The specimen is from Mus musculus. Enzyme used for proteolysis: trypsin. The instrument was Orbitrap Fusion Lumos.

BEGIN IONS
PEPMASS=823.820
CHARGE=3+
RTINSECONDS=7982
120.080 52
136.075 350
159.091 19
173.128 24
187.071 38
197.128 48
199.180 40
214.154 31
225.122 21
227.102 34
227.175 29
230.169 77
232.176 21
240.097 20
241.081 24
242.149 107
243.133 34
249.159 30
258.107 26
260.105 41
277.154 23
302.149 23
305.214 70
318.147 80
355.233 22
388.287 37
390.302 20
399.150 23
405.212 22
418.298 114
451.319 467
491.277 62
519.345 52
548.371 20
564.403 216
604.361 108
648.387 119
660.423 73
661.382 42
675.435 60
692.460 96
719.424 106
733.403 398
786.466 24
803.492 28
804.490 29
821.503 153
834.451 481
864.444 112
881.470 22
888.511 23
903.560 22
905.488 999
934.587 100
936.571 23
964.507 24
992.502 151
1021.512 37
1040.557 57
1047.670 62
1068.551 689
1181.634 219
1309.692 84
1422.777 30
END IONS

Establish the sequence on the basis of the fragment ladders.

The neutral mass calculated from the precursor m/z 823.820 and charge 3+ is 2468.438 Da.

y series, reading in from the C-terminus, initial value water plus a proton (19.018):
y1 451.319: +432.301 = K(+304.21)
y2 564.403: +113.084 = L/I
y3 692.460: +128.057 = Q
y4 821.503: +129.043 = E
y5 934.587: +113.084 = L/I
y6 1047.670: +113.083 = L/I
The last y ion falls 1421.78 short of MH+, which corresponds to an open gap

Stepping through the b ions from the N-terminus, beginning from a proton (1.007):
b1 418.298: +417.291 = L/I with the terminal +304.21
b2 519.345: +101.047 = T
b3 648.387: +129.042 = E
b4 719.424: +71.037 = A
b5 834.451: +115.027 = D
b6 905.488: +71.037 = A
b7 1068.551: +163.063 = Y
b8 1181.634: +113.083 = L/I
b9 1309.692: +128.058 = Q
b10 1422.777: +113.085 = L/I

matched_peptide = [TMTpro]-LTEADAYLQILIEQLK[TMTpro]; calculated_mass = 2468.439 Da. Note that the steps do not separate L from I.

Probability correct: 0.99
Annotated peaks: 136.08 = immonium Y; 187.07 = internal-AD; 199.18 = internal-IL-CO; 214.15 = internal-LQ-CO; 225.12 = internal-IE-H2O; 227.18 = internal-IL; 240.10 = internal-EQ-H2O; 242.15 = internal-LQ; 243.13 = internal-IE; 249.16 = internal-YL-CO; 258.11 = internal-EQ; 277.15 = internal-YL; 305.21 = intact tag; 355.23 = internal-LQI; 390.30 = a1; 405.21 = internal-YLQ; 418.30 = b1; 451.32 = y1; 519.35 = b2; 564.40 = y2; 648.39 = b3; 675.44 = y3-NH3; 692.46 = y3; 719.42 = b4; 803.49 = y4-H2O; 804.49 = y4-H2O isotope; 821.50 = y4; 834.45 = b5; 905.49 = b6; 934.59 = y5; 1040.56 = a7; 1047.67 = y6; 1068.55 = b7; 1181.63 = b8; 1309.69 = b9; 1422.78 = b10